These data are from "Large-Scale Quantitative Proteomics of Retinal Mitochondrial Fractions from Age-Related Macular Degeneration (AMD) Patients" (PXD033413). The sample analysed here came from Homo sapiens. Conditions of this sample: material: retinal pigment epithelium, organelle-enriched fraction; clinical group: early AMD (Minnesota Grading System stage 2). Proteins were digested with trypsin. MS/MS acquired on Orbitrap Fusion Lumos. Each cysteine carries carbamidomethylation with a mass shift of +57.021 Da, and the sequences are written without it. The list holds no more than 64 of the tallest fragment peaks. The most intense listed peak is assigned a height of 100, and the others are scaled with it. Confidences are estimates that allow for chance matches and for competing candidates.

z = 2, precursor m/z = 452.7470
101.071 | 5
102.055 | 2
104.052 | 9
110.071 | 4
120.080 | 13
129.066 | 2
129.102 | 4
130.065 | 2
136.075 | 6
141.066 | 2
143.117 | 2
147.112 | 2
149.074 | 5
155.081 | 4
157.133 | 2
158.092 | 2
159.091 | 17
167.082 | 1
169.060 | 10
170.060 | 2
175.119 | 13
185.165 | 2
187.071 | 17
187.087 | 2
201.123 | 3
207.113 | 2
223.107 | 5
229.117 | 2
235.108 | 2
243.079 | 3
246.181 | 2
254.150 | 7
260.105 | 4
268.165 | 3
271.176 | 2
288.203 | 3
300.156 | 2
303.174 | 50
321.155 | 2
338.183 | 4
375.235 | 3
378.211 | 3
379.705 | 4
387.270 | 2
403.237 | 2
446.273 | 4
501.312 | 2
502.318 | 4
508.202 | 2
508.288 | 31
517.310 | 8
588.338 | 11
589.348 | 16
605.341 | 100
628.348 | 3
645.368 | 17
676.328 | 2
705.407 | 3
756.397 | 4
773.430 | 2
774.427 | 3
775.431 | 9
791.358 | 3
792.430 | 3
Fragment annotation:
- y1 +R, 175.119
- y2 +Y, 338.183
- y4 +GL, 508.288
- y5 +P, 605.341
- y5(2+), 303.174
- b2 +EG, 187.071
- b3 +I, 300.156
- y1-17, 158.092
- y2-17, 321.155
- b2-18, 169.060
- a1, 102.055
- internal-PG, 155.081
- internal-GIP, 268.165
- imm(Y), 136.075
Suggested sequence: EGIPGLYR
Certainty: 99%
Calculated monoisotopic mass: 903.4814 Da; Precursor mass error: -2.2 ppm; Intensity explained: 53%; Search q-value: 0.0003; Protein match: Mitochondrial adenyl nucleotide antiporter SLC25A24 (SLC25A24, Q6NUK1); Protein positions: 438-445; Protein's organism: Homo sapiens; Precursor neutral mass: 903.479 Da; Stretches of unproven order: E1-G2, G5-L6